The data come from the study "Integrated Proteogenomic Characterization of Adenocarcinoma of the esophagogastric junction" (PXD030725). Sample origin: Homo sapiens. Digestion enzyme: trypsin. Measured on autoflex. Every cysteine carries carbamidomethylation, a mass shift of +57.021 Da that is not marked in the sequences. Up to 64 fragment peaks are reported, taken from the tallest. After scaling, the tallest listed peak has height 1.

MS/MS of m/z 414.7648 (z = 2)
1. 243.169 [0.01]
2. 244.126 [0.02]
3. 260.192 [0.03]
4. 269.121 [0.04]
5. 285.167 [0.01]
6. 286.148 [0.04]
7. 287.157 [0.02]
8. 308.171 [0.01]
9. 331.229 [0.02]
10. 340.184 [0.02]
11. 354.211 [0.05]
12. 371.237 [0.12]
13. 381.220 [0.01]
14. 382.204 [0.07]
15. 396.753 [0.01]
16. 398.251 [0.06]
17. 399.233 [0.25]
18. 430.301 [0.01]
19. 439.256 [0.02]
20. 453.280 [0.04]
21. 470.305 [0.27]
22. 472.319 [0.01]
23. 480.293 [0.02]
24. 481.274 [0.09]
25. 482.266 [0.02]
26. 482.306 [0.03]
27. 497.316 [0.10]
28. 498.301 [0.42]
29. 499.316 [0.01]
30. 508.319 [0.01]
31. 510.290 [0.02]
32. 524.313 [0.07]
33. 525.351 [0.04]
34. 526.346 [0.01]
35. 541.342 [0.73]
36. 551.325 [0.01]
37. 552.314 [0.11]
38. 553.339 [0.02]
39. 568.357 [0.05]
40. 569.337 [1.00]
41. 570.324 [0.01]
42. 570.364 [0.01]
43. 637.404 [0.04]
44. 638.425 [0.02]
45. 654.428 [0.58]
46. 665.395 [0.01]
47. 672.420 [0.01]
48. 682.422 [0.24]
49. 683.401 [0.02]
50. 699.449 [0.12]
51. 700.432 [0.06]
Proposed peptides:
  REIVALK (50%)
  RELVAIK (50%)
These differ only by I and L, which have the same mass.
Measured neutral mass: 827.515 Da
Ion assignments, taking the likeliest candidate:
m/z 260.192: y2
m/z 331.229: y3
m/z 430.301: y4
m/z 672.420: y6
m/z 286.148: b2
m/z 399.233: b3
m/z 498.301: b4
m/z 569.337: b5
m/z 285.167: b5²⁺
m/z 682.422: b6
m/z 243.169: y2-NH3
m/z 526.346: y5-NH3
m/z 654.428: y6-H2O
m/z 269.121: b2-NH3
m/z 381.220: b3-H2O
m/z 382.204: b3-NH3
m/z 480.293: b4-H2O
m/z 481.274: b4-NH3
m/z 551.325: b5-H2O
m/z 552.314: b5-NH3
m/z 665.395: b6-NH3
m/z 371.237: a3
m/z 470.305: a4
m/z 541.342: a5